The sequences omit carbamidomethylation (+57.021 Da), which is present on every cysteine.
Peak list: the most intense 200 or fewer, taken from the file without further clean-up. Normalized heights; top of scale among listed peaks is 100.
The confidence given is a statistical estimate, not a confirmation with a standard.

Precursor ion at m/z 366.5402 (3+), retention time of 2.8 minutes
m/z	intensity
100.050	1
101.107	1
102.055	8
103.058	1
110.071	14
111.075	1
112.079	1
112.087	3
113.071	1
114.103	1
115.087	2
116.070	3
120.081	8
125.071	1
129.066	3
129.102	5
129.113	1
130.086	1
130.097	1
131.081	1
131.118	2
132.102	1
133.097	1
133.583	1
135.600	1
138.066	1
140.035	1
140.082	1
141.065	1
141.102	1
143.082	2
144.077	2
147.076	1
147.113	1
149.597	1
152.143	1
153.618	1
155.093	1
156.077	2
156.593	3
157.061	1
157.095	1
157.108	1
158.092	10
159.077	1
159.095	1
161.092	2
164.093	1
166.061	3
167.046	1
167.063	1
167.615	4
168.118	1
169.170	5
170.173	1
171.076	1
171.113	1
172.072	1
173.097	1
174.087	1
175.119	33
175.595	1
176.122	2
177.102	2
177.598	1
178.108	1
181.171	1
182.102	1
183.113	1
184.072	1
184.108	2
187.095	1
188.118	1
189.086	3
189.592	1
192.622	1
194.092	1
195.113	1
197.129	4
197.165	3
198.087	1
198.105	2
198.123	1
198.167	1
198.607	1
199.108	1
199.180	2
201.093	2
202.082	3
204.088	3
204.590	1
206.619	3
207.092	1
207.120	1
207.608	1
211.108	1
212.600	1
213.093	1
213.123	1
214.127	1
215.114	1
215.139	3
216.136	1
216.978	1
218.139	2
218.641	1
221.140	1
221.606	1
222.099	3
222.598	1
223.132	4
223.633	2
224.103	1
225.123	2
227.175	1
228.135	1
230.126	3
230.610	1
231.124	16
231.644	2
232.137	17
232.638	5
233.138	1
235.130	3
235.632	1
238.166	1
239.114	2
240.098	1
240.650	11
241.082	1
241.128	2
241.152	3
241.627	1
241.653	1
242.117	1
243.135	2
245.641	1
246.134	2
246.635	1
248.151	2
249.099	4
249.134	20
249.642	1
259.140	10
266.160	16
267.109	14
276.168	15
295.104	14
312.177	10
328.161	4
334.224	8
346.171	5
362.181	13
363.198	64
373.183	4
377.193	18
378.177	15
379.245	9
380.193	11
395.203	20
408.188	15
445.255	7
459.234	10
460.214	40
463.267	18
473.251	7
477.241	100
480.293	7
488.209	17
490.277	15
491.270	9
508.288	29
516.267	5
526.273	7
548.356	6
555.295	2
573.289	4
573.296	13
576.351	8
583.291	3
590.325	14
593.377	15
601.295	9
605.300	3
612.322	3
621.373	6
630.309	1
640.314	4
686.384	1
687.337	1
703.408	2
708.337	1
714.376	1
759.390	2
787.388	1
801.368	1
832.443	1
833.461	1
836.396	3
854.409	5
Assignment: KHELLNSTR 0.99
PTMs: none | Mass error: -0.1 ppm | Intensity explained: 61% | Cleavages seen: 7 of 8 | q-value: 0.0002 | Order taken from the database: K1-H2
Marked peaks: 101.107 [a1], 102.055 [immonium E], 103.058 [immonium E 13C], 110.071 [immonium H], 111.075 [immonium H 13C], 112.087 [immonium R-NH3], 125.071 [b2-NH3 2+], 129.113 [immonium R], 133.583 [b2 2+], 157.108 [y1-H2O], 158.092 [y1-NH3], 159.095 [y1-NH3 13C], 161.092 [int(ST-CO)], 171.076 [int(ST-H2O)], 173.097 [y3-H2O 2+], 174.087 [int(NS-CO)], 175.119 [y1], 176.122 [y1 13C], 182.102 [y3 2+], 184.072 [int(NS-H2O)], 189.086 [int(ST)], 189.592 [b3-NH3 2+], 198.105 [b3 2+], 198.607 [b3 2+ 13C], 199.180 [int(LL-CO)], 202.082 [int(NS)], 215.139 [int(EL-CO)], 225.123 [int(EL-H2O)], 227.175 [int(LL)], 228.135 [int(LN)], 230.610 [y4-NH3 2+], 238.166 [a2], 239.114 [int(HE-CO)], 243.135 [int(EL)], 245.641 [b4-H2O 2+], 246.134 [b4-NH3 2+], 246.635 [b4-NH3 2+ 13C], 248.151 [b2-H2O], 249.099 [int(HE-H2O)], 249.134 [b2-NH3], 259.140 [y2-NH3], 266.160 [b2], 267.109 [int(HE)], 276.168 [y2], 346.171 [y3-NH3], 362.181 [int(HEL-H2O)], 363.198 [y3], 377.193 [b3-H2O], 378.177 [b3-NH3], 380.193 [int(HEL)], 395.203 [b3], 459.234 [y4-H2O], 460.214 [y4-NH3], 477.241 [y4], 480.293 [a4], 490.277 [b4-H2O], 508.288 [b4], 573.296 [y5-NH3], 590.325 [y5], 593.377 [a5], 621.373 [b5], 686.384 [y6-NH3], 703.408 [y6]

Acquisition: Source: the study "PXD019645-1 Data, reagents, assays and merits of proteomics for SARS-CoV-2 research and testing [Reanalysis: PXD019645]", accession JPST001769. Digestion enzyme: trypsin. Mass spectrometer used: Orbitrap Fusion Lumos.